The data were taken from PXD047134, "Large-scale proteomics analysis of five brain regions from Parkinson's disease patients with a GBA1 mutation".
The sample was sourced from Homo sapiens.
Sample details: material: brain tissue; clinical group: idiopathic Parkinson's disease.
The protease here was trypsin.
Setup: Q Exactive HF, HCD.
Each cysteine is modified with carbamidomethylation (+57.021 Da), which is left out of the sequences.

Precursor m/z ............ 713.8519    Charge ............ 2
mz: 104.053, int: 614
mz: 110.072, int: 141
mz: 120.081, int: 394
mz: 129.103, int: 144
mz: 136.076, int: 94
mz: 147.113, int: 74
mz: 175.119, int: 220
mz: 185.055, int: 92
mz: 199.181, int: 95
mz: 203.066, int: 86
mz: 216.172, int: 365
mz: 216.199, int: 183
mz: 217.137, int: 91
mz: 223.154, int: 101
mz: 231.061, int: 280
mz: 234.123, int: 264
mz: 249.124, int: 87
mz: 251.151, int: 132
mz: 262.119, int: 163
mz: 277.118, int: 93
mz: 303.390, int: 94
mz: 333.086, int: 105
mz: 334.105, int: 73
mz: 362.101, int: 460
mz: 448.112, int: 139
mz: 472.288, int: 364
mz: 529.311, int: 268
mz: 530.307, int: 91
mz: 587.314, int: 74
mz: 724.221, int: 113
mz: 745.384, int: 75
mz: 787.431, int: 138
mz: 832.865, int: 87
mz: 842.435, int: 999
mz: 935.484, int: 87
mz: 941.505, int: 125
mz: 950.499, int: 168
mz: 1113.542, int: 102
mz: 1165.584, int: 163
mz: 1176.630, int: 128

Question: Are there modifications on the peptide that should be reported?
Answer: No reportable modification.

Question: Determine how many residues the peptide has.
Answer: It has 12 residues.

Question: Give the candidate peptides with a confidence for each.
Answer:
- NFSQYSIDPVTR	very high, 99%

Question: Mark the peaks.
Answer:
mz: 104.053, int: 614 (unknown)
mz: 110.072, int: 141 (unknown)
mz: 120.081, int: 394 (Imm-F)
mz: 129.103, int: 144 (unknown)
mz: 136.076, int: 94 (Imm-Y)
mz: 147.113, int: 74 (unknown)
mz: 175.119, int: 220 (y1)
mz: 185.055, int: 92 (unknown)
mz: 199.181, int: 95 (unknown)
mz: 203.066, int: 86 (unknown)
mz: 216.172, int: 365 (unknown)
mz: 216.199, int: 183 (unknown)
mz: 217.137, int: 91 (unknown)
mz: 223.154, int: 101 (unknown)
mz: 231.061, int: 280 (unknown)
mz: 234.123, int: 264 (a2)
mz: 249.124, int: 87 (unknown)
mz: 251.151, int: 132 (unknown)
mz: 262.119, int: 163 (b2)
mz: 277.118, int: 93 (unknown)
mz: 303.390, int: 94 (unknown)
mz: 333.086, int: 105 (unknown)
mz: 334.105, int: 73 (unknown)
mz: 362.101, int: 460 (unknown)
mz: 448.112, int: 139 (unknown)
mz: 472.288, int: 364 (y4)
mz: 529.311, int: 268 (unknown)
mz: 530.307, int: 91 (unknown)
mz: 587.314, int: 74 (y5)
mz: 724.221, int: 113 (unknown)
mz: 745.384, int: 75 (unknown)
mz: 787.431, int: 138 (y7)
mz: 832.865, int: 87 (unknown)
mz: 842.435, int: 999 (unknown)
mz: 935.484, int: 87 (unknown)
mz: 941.505, int: 125 (unknown)
mz: 950.499, int: 168 (y8)
mz: 1113.542, int: 102 (unknown)
mz: 1165.584, int: 163 (y10)
mz: 1176.630, int: 128 (unknown)

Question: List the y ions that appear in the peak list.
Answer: y1, y4, y5, y7, y8 and y10.

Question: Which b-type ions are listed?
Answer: b2.